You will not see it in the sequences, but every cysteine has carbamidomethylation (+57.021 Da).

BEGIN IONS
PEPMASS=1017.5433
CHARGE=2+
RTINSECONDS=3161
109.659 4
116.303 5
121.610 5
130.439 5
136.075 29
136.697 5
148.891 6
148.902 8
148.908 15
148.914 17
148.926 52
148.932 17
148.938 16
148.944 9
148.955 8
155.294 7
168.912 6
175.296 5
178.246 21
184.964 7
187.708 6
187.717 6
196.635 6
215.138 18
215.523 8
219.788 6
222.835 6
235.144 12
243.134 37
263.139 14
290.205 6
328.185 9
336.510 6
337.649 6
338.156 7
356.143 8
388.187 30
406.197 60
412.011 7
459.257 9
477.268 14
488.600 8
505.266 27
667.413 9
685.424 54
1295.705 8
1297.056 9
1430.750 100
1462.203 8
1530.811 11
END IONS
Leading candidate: EIYVVPEEYNLPNLTLK - 90%
PTMs: none
Calculated mass: 2033.0721 Da
Precursor error: -0.0 ppm
Matched intensity: 55%
Cleavages seen: 5 of 16
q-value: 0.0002
Neutral mass: 2033.072 Da
Peak labels:
ion	m/z
imm. Y	136.075
a2+	215.138
int(YV-CO)	235.144
b2+	243.134
int(YV)	263.139
int(PEE)	356.143
b3-H2O+	388.187
b3+	406.197
int(YVVP)	459.257
a4+	477.268
b4+	505.266
y6-H2O+	667.413
y6+	685.424
y12+	1430.750

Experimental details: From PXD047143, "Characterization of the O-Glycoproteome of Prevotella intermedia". The material is from Prevotella intermedia ATCC 25611 = DSM 20706. Experimental condition: strain: ATCC 25611. Protein digestion was performed with trypsin. Acquisition instrument: Orbitrap Fusion Lumos.